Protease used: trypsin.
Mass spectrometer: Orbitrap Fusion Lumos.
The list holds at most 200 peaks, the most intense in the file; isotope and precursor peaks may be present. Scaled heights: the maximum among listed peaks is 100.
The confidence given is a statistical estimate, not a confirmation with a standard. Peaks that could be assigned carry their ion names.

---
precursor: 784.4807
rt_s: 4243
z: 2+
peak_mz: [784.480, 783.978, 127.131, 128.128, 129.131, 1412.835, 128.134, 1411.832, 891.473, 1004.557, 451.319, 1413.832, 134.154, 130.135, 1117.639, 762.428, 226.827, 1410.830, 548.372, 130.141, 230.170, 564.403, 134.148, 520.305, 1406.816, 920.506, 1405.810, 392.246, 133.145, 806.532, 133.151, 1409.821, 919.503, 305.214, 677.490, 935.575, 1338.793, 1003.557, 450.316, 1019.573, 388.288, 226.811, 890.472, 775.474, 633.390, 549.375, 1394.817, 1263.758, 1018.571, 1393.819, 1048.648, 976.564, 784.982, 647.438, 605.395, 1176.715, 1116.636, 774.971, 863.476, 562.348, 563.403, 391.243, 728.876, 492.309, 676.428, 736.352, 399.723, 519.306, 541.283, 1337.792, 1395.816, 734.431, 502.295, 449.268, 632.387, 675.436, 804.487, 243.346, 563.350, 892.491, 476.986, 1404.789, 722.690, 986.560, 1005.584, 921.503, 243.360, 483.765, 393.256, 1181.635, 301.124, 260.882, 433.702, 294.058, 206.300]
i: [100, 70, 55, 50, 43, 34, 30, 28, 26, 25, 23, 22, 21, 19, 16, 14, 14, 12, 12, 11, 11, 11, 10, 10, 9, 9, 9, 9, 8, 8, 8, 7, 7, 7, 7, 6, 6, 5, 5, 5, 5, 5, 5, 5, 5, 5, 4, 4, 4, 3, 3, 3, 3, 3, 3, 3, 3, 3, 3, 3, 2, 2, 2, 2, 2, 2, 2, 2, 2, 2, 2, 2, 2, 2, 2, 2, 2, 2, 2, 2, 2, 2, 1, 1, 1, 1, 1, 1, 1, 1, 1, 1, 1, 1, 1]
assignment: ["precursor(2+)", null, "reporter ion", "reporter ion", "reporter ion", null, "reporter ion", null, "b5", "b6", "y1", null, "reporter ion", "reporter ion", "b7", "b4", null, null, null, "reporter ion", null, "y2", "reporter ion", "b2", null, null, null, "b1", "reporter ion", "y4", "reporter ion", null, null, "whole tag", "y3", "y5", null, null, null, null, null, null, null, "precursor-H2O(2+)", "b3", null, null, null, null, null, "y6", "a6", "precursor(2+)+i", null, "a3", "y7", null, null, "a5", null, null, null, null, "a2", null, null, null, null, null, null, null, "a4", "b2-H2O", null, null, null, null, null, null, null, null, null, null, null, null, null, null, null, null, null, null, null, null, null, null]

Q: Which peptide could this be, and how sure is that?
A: (+304.21)-SQLEEIIK(+304.21) (secure)

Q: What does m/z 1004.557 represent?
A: You are looking at b6 at m/z 1004.557, which corresponds to the first 6 residues (SQLEEI), charge 1+.